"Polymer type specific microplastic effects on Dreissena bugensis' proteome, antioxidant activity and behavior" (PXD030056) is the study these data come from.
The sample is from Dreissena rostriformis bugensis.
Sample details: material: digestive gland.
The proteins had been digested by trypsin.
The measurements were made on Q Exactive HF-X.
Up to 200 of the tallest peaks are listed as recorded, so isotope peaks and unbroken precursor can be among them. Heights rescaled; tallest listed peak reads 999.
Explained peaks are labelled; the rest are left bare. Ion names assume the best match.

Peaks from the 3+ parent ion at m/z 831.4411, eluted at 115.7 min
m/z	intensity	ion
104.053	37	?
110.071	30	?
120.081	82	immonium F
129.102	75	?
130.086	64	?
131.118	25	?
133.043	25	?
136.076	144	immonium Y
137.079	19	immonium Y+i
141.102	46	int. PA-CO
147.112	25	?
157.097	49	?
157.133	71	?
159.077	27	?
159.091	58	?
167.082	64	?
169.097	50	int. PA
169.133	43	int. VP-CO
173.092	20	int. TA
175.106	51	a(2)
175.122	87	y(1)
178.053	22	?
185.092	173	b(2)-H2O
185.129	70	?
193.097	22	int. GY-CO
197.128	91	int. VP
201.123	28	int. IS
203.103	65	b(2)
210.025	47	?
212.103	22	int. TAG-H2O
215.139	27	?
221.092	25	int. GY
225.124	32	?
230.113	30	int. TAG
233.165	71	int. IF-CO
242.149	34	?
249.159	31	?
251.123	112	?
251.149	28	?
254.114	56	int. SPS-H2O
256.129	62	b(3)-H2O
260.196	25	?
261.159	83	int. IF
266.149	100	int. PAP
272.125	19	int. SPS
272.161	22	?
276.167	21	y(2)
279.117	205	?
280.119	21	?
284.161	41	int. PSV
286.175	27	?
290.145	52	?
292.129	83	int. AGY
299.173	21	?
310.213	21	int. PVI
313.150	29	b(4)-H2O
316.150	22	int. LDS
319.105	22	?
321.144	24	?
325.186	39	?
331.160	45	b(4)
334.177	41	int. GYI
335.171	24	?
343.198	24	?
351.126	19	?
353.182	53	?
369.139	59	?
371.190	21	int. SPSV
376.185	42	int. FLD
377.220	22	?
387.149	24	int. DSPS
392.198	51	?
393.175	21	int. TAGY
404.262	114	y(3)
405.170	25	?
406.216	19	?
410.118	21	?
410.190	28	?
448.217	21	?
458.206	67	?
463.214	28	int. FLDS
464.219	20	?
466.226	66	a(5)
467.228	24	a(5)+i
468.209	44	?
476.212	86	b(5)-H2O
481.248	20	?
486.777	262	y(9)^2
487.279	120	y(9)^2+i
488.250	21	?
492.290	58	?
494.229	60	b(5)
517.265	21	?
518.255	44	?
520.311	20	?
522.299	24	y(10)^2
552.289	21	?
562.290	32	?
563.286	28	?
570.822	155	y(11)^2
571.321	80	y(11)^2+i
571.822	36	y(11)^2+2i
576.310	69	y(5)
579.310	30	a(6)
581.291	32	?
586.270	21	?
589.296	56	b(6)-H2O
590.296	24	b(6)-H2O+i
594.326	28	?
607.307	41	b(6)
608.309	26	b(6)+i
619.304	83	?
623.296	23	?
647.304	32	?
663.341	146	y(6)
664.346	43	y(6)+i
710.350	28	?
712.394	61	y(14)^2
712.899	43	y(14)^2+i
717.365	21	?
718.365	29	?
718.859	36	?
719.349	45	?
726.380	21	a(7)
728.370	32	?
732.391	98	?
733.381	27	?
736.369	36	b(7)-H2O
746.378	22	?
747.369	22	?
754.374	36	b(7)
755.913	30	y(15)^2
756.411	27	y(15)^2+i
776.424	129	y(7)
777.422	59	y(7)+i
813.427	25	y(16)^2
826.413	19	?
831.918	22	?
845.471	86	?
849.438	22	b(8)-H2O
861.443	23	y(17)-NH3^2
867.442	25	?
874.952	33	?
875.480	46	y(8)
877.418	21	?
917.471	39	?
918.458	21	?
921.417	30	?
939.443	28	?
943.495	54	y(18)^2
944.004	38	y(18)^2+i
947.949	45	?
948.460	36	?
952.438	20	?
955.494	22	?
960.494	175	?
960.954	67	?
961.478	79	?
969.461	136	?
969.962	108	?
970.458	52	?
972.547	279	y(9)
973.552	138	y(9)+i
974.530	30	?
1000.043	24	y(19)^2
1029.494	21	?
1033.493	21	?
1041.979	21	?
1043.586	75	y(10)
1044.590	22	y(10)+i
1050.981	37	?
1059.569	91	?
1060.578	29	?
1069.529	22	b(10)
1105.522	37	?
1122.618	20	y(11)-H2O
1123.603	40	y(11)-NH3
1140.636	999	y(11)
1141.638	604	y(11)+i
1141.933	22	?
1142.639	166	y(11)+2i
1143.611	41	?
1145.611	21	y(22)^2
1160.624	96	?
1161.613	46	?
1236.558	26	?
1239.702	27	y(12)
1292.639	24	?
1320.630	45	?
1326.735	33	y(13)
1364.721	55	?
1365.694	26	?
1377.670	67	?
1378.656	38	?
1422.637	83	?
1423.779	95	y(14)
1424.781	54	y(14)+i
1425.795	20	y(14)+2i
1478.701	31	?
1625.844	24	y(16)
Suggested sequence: TTAGYIFLDSPSVPAPVISGDKTR
ID confidence: 99%
Modifications: none; Calculated mass: 2491.2959 Da; Bond coverage: 20 of 23; From protein: MICOS complex subunit MIC60 (DPMN_163049, A0A9D4EQH3); Neutral mass: 2491.301 Da; Stretches of unproven order: A3-G4, G20-D21
Likely interfering peptide: LQGEMEDLMVDVER, 2+, precursor 832.39. Ions: b(2) 242.149, b(3) 299.173, y(4) 518.255, y(9) 1105.522, y(10) 1236.558